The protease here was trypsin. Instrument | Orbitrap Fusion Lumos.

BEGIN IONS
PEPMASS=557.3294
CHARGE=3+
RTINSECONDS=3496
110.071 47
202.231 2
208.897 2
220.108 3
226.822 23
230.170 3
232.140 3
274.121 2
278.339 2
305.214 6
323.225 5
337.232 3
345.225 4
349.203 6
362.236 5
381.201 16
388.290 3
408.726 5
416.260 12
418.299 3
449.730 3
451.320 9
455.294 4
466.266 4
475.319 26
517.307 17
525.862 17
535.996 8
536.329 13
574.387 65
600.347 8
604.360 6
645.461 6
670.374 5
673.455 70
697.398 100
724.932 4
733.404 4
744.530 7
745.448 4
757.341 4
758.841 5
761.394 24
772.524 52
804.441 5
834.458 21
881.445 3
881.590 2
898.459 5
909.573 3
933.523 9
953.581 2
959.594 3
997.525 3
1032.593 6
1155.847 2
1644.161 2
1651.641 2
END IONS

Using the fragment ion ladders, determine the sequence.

The neutral mass calculated from the precursor m/z 557.3294 and charge 3+ is 1668.966 Da.

y-ion ladder, read starting at the C-terminus, from H2O plus a proton (19.018):
y2 232.140: +213.122 = possibly G + R, or N + V (order not shown)
y3 345.225: +113.085 = L/I
y4 416.260: +71.035 = A
y5 517.307: +101.047 = T
y7 761.394: +244.087 = possibly D + E, or M(+15.99) + P (order not shown)
y8 898.459: +137.065 = H
y9 997.525: +99.066 = V
Step from the last y ion to MH+: 672.45 = a gap, left open

b ions, from the N-terminus, starting at a proton (1.007):
b1 362.236: +361.229 = G with the terminal +304.21
b2 475.319: +113.083 = L/I
b3 574.387: +99.068 = V
b4 673.455: +99.068 = V
b5 772.524: +99.069 = V
b6 909.573: +137.049 = H

Putting the steps together: (tmtpro)-GLVVVH<244.087>TAL<213.122>. This is not a full sequence. Mass does not tell L from I, so L stands for either.

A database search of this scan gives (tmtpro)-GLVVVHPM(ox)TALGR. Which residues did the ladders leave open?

- PM(ox): calculated 244.088, observed 244.087
- GR: calculated 213.123, observed 213.122
Its calculated mass is 1668.967 Da, and the precursor gives 1668.966.

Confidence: confident, 99%
Matched peaks: y2 = 232.14, y3 = 345.23, y4 = 416.26, y5 = 517.31, y7 = 761.39, y7 2+ = 381.20, y8 = 898.46, y8 2+ = 449.73, y9 = 997.53, b1 = 362.24, b2 = 475.32, b3 = 574.39, b4 = 673.46, b5 = 772.52, b6 = 909.57, b6 2+ = 455.29, y6-CH4SO = 600.35, y7-CH4SO = 697.40, y7-CH4SO 2+ = 349.20, y8-CH4SO = 834.46, y9-CH4SO = 933.52, y10-CH4SO = 1032.59, a4 = 645.46, a5 = 744.53, a6 = 881.59, precursor-CH4SO 3+ = 536.00, immonium H = 110.07, intact tag = 305.21, precursor-CH4SO 3+ M+1 = 536.33